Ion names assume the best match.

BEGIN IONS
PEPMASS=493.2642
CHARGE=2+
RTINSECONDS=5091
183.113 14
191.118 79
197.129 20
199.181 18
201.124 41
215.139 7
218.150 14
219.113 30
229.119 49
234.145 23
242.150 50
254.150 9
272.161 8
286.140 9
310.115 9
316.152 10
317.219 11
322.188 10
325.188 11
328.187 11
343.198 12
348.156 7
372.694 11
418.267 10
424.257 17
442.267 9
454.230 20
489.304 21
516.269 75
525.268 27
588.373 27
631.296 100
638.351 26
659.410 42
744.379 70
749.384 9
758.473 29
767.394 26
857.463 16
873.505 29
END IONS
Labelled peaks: 322.188 = y2 +FR | 516.269 = y4 +GH | 631.296 = y5 +D | 316.152 = y5^2 | 744.379 = y6 +L | 372.694 = y6^2 | 857.463 = y7 +L | 242.150 = b3 +GAL | 286.140 = int LDG | 310.115 = int DGH
Interpretation: GALLDGHFR - 0.99
Precursor error: -0.3 ppm
Backbone bonds with an ion: 5 of 8
Source protein: Orotate phosphoribosyltransferase (pyrE, Q8KG85)
Residues: 6-14
Taxon: Chlorobaculum tepidum
Observed mass: 984.514 Da
Specificity: one end was not made by the enzyme

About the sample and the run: This sample is of Chlorobaculum tepidum TLS origin. Sample details: material: whole cell lysate; time: 40 hours post incubation. Enzyme used for proteolysis: trypsin. Acquired with HCD fragmentation.